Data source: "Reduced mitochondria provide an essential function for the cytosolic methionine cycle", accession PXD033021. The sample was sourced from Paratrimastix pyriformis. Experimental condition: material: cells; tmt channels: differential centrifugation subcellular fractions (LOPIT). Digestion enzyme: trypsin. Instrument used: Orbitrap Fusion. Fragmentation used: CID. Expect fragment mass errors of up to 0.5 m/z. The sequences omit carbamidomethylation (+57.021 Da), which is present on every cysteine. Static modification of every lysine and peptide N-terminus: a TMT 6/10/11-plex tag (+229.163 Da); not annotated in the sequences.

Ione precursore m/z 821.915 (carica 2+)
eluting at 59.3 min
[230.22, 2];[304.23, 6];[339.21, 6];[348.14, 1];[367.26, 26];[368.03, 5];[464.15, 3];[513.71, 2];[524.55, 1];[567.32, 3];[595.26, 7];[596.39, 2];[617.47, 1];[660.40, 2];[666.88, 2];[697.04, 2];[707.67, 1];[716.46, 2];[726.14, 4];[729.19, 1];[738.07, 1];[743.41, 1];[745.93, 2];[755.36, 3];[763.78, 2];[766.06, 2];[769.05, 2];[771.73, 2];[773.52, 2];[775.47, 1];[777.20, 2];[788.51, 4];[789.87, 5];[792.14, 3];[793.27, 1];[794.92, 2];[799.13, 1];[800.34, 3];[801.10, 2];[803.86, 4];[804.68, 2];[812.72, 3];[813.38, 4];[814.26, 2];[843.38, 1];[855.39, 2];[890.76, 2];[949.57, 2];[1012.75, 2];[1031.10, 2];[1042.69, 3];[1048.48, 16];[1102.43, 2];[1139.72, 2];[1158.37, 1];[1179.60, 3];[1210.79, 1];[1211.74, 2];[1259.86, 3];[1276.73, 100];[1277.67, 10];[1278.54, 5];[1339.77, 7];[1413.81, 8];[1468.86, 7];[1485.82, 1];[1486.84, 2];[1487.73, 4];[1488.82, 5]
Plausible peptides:
* HPMPYGNLAEQ[Deamidated]R (0.99)
Molecular formula: C69[13C]4H112N19[15N]O21S
Calculated monoisotopic mass: 1641.8136 Da
Share of listed intensity explained: 61%
Backbone bonds with an ion: 6 of 11
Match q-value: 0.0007
From protein: Cobalamin synthesis protein P47K (PAPYR_6463, A0ABQ8UME8)
Protein positions: 718-729
Taxon: Paratrimastix pyriformis
Observed mass: 1641.815 Da
What each peak is: 304.23 y2 | 339.21 a1 | 367.26 b1 | 464.15 b2 | 567.32 a3 | 595.26 b3 | 596.39 b3 M+1 | 788.51 y7 | 1048.48 y9 | 1179.60 y10 | 1276.73 y11 | 1277.67 y11 M+1 | 1339.77 b10 | 1468.86 b11